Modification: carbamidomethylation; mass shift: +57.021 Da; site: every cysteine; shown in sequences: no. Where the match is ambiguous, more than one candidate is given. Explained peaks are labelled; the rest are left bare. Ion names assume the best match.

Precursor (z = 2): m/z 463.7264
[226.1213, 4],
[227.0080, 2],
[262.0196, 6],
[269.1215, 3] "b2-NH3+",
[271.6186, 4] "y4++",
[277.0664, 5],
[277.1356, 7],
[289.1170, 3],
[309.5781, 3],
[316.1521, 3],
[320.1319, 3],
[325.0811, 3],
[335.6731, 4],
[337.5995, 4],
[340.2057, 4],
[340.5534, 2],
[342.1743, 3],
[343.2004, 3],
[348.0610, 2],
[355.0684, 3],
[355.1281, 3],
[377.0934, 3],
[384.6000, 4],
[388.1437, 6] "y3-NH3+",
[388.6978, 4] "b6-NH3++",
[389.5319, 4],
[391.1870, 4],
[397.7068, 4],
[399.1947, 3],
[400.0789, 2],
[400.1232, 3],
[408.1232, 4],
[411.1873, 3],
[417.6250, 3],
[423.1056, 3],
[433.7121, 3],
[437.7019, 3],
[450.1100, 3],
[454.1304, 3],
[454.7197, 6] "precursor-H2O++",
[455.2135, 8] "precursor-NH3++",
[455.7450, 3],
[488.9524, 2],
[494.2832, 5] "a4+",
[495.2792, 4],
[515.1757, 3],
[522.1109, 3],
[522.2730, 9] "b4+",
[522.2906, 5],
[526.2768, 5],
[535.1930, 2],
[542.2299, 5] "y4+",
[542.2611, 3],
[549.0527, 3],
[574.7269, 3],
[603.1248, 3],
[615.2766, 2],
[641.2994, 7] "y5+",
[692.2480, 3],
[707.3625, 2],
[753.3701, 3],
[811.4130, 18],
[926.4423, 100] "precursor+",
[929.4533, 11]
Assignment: ERVHRDD (probable)
Modified residues: none
Molecular formula: C36H59N15O14
Monoisotopic mass: 925.4366 Da
Backbone bonds with an ion: 3 of 6
Source protein: RNA polymerase-binding transcription factor DksA (dksA, B8H0C0)
Position in protein: 136-142
Neutral mass: 925.438 Da
Order not fixed by the main ion series: E1-R2, R5-D7

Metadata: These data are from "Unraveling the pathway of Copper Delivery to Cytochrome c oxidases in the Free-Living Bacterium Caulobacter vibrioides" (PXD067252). Sample from Caulobacter vibrioides NA1000. Proteins were subjected to digestion with trypsin. The instrument used was timsTOF Pro.